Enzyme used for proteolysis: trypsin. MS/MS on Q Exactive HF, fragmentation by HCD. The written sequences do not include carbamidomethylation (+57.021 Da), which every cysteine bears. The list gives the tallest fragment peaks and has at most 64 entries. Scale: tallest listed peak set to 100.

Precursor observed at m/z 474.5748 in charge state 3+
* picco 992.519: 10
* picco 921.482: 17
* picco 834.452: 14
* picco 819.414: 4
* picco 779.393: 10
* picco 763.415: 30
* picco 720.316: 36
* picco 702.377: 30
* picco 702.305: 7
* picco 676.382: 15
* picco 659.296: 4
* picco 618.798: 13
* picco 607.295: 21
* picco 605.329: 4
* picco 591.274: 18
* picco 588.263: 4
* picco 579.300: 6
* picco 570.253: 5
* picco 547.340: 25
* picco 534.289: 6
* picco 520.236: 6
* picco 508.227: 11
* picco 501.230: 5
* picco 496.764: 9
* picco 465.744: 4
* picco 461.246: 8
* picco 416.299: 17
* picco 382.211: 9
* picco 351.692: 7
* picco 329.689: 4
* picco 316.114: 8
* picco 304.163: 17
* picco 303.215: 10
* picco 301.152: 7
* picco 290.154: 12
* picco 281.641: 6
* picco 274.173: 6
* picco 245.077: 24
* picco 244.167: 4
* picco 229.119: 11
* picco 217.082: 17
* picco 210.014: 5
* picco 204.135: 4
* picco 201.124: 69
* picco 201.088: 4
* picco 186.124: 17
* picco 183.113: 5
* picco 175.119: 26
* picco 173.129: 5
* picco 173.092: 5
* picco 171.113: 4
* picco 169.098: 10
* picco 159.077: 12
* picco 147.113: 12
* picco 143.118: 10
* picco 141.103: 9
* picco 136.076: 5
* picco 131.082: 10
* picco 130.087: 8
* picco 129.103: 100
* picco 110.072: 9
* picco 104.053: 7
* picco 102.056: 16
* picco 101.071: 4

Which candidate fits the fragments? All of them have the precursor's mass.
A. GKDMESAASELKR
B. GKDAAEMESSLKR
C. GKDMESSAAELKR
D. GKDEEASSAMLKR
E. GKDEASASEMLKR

Best fit: E
Matching b and y ions: 6 for A, 6 for B, 6 for C, 10 for D and 19 for E.

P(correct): 99%
Annotated peaks:
175.119: y1
303.215: y2
416.299: y3
547.340: y4
274.173: y4++
676.382: y5
763.415: y6
382.211: y6++
834.452: y7
921.482: y8
461.246: y8++
992.519: y9
496.764: y9++
618.798: y11++
186.124: b2
301.152: b3
501.230: b5
588.263: b6
659.296: b7
329.689: y5-H2O++
169.098: b2-NH3
570.253: b6-H2O
316.114: DEA internal
102.056: imm(E)
104.053: imm(M)